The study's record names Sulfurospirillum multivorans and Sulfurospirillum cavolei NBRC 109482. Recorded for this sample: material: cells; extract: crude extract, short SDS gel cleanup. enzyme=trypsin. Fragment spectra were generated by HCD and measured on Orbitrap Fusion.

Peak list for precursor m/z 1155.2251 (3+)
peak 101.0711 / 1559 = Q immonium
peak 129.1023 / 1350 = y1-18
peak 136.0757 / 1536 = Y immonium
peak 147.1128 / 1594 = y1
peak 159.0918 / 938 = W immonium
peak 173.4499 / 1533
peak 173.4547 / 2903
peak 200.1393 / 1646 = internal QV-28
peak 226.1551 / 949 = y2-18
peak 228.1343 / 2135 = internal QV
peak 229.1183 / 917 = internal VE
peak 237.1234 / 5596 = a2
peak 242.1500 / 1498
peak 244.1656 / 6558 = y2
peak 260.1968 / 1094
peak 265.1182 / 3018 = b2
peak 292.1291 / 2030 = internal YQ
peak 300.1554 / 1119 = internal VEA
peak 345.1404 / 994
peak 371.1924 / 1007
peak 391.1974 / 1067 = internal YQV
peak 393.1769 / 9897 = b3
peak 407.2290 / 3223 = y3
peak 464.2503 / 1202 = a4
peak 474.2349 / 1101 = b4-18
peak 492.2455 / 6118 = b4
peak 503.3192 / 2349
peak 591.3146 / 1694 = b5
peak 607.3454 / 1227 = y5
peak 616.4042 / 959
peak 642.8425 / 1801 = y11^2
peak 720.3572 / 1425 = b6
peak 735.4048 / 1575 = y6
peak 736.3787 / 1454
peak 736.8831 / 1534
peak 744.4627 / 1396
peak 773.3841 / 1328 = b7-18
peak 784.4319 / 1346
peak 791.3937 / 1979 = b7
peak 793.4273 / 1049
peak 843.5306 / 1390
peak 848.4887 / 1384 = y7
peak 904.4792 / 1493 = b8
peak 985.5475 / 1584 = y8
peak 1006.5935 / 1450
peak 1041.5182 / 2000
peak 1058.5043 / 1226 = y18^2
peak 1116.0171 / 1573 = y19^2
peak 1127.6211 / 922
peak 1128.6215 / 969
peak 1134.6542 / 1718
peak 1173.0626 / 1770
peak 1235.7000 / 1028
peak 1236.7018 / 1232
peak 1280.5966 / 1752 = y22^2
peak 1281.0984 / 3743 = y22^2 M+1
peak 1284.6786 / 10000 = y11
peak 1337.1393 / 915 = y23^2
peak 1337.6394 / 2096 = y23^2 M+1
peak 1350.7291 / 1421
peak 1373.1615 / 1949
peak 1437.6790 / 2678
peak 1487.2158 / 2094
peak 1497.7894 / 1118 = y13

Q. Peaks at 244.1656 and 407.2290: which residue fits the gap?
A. The gap amounts to 163.0634; the matching residue is tyrosine (Y) at residue mass 163.0633.

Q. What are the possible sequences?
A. TYQVVEALSEIDMGDWENVPMAHIQSLYPK
Probability correct: 0.99
Another precursor seems to contribute: LQEVTGRPFVTAGDLVEATQDTGAYVQISGVLK (3+), giving 242.1500 b2, 260.1968 y2, 371.1924 b3, 503.3192 y5, 616.4042 y6, 744.4627 y7, 784.4319 b7, 843.5306 y8, 1006.5935 y9, 1127.6211 b10, 1134.6542 y11, 1235.7000 y12, 1350.7291 y13